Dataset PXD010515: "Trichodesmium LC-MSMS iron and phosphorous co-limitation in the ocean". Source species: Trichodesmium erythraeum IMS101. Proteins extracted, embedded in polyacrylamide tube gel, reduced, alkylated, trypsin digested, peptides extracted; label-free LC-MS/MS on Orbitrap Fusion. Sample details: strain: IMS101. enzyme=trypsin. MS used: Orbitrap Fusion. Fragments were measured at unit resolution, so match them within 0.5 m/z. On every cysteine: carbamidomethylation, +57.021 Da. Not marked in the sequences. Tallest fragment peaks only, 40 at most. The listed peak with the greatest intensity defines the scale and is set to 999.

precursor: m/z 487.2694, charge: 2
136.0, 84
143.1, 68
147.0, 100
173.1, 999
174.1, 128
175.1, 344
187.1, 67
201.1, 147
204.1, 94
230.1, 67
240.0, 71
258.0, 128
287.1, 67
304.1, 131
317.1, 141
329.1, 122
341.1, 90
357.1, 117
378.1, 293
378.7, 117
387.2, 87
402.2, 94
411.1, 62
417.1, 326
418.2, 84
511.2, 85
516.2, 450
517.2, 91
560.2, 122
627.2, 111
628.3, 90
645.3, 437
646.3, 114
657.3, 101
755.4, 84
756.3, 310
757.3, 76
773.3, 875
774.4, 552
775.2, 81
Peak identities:
- y1+ +R, 175.1
- y2+ +E, 304.1
- y3+ +L, 417.1
- y4+ +V, 516.2
- y5+ +E, 645.3
- y6+ +Q, 773.3
- y6++, 387.2
- b2+ +SI, 201.1
- b3+ +Q, 329.1
- y2-NH3+, 287.1
- y5-H2O+, 627.2
- y6-NH3+, 756.3
- a2+, 173.1
- y3+ isotope, 418.2
- y4+ isotope, 517.2
- y5+ isotope, 646.3
- y6-NH3+ isotope, 757.3
- y6+ isotope, 774.4
Match: SIQEVLER, 99%
Modified residues: none
Theoretical neutral mass: 972.5240 Da
Intensity explained: 70%
Source protein: DegT/DnrJ/EryC1/StrS aminotransferase (Tery_2694, Q111E1)
Protein's organism: Trichodesmium erythraeum
Precursor neutral mass: 972.524 Da
Order not shown by the fragments: S1-I2